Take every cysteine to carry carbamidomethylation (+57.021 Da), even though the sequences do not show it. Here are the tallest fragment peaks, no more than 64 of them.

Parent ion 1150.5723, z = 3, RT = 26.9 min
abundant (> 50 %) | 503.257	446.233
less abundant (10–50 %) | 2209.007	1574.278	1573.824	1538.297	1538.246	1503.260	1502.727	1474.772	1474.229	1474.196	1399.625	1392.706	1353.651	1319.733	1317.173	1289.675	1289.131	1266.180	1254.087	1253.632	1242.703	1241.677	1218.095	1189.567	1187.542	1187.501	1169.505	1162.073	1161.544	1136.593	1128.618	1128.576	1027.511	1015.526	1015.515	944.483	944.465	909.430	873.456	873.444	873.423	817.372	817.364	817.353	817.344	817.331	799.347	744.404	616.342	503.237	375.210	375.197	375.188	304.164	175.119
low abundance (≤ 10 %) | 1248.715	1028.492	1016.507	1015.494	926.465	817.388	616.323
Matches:
- LQSEETEPLCPDPGIADTAAILLAAEQIGAAER, almost certain, 99%
Chemical formula: C147H241N39O54S
Theoretical neutral mass: 3448.7032 Da
Share of listed intensity explained: 48%
Cleavages seen: 16 of 32
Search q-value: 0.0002
Residues whose order the peaks leave open: L1-E7, P8-L9, P11-D12, P13-I21
Fragment ions:
  175.119 y1+
  304.164 y2+
  375.197 y3+
  446.233 y4+
  503.257 y5+
  616.342 y6+
  744.404 y7+
  873.444 y8+
  944.483 y9+
  1015.515 y10+
  1128.618 y11+
  1241.677 y12+
  1317.173 y26++
  817.353 b7+
  1027.511 b9+
  1187.542 b10+
  1399.625 b12+
  2209.007 b21+
  926.465 y9-H2O+
  799.347 b7-H2O+
  1169.505 b10-H2O+
  1016.507 y10+ isotope

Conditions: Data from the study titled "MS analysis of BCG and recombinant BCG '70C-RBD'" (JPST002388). Digestion enzyme: trypsin. Spectra were acquired on TripleTOF 5600.